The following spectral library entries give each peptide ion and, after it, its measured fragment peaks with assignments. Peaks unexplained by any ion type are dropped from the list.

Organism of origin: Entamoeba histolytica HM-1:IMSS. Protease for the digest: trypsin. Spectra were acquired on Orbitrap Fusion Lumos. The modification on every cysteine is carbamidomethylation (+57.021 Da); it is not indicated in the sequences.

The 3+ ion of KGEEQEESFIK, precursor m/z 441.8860
147.113 100 y1
186.124 13 b2
260.197 48 y2
297.156 15 b3-H2O
315.167 17 b3
407.266 15 y3
494.298 39 y4
605.328 16 y5-H2O
623.339 30 y5
752.377 16 y6
Estimated confidence: firm, 99%

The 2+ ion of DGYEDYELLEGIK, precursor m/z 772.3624
173.056 14 b2
193.097 19 int(GY-CO)
215.139 8 int(EL-CO)
221.092 8 int(GY)
243.135 10 int(EL)
260.197 9 y2
265.118 20 int(YE-CO)
293.113 31 int(YE)
300.156 10 int(LEG)
308.124 11 a3
317.218 54 y3
318.108 8 b3-H2O
336.119 46 b3
406.198 9 int(YEL)
408.140 33 int(YED)
428.253 16 y4-H2O
446.262 49 y4
465.162 13 b4
521.225 15 int(DYEL)
559.345 50 y5
562.180 8 b5-H2O
672.429 46 y6
763.354 10 precursor-H2O^2+
801.471 56 y7
964.534 55 y8
1079.561 100 y9
1190.593 23 y10-H2O
1208.605 92 y10
Estimated confidence: firm, 99%

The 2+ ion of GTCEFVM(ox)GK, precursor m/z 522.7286
120.081 20 immonium F
129.102 28 y1-H2O
130.086 17 y1-NH3
131.081 61 a2
133.043 100 immonium C(cam)
141.066 21 b2-H2O
147.113 31 y1
159.076 41 b2
204.134 44 y2
262.086 38 int(TC)
287.171 37 y3-CH4SO
290.080 35 int(CE)
301.096 34 b3-H2O
351.169 80 y3
386.240 22 y4-CH4SO
434.688 17 y7-H2O^2+
437.149 22 int(CEF)
443.693 24 y7^2+
450.238 52 y4
513.722 16 precursor-H2O^2+
533.308 41 y5-CH4SO
597.307 87 y5
662.350 40 y6-CH4SO
708.338 20 y6-H2O
726.347 53 y6
822.379 45 y7-CH4SO
886.378 42 y7
Estimated confidence: firm, 99%